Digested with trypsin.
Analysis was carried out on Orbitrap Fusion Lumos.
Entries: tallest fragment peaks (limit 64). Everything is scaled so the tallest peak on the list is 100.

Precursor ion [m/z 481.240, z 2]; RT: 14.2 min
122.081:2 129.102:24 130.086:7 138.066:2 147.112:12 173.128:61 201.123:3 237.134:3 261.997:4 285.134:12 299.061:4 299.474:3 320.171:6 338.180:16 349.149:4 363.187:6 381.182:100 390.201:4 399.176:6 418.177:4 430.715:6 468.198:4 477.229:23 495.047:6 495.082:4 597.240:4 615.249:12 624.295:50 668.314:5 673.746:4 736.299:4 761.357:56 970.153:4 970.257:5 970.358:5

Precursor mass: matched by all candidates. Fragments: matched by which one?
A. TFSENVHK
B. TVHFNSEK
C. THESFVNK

TVHFNSEK, option B. Ion matches (b and y): 2 for A, 9 for B and 2 for C.

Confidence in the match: 0.99
Ions assigned: 129.102 y1-H2O, 130.086 y1-NH3, 147.112 y1, 173.128 a2, 201.123 b2, 237.134 int. VH, 285.134 int. HF, 320.171 b3-H2O, 338.180 b3, 349.149 int. FNS, 363.187 y3, 381.182 y6++, 399.176 int. HFN, 430.715 y7++, 477.229 y4, 624.295 y5, 668.314 b6-H2O, 761.357 y6